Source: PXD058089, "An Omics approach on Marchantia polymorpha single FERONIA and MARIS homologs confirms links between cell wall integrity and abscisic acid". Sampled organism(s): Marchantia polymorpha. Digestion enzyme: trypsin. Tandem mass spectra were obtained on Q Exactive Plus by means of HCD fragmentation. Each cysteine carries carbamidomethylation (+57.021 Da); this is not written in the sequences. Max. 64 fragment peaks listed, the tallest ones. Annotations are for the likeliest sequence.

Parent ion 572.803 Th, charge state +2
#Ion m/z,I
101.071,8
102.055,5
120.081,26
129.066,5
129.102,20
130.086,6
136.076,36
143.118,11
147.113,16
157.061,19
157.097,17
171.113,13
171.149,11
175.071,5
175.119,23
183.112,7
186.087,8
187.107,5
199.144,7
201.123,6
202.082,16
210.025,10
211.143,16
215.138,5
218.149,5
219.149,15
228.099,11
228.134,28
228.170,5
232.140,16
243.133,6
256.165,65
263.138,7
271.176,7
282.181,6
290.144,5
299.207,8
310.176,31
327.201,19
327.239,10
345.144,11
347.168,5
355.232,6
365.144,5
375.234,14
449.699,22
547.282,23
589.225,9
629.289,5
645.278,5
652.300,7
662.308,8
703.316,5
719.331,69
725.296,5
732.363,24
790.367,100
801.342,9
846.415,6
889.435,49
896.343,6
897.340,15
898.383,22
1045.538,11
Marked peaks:
y1 +R 175.12
y3 +LS 375.23
y5 +GD 547.28
y6 +D 662.31
y7 +G 719.33
y8 +A 790.37
y9 +V 889.44
b2 +VG 157.10
b3 +V 256.17
b4 +V 355.23
y6-NH3 645.28
a2 129.10
a3 228.17
a4 327.24
internal AG-CO 101.07
internal AG 129.07
internal VA-CO 143.12
internal VA 171.11
internal VV-CO 171.15
internal LS-H2O 183.11
internal VV 199.14
internal LS 201.12
internal VAG 228.13
internal GVVA 327.20
Possible peptides:
#1 VGVVAGDGDLSR (0.99)
Mods: none
Bond coverage: 8 of 11
Source protein: CUE domain-containing protein (AXG93_1420s1070, A0A176VWQ8)
Position in protein: 219-230
Precursor neutral mass: 1143.591 Da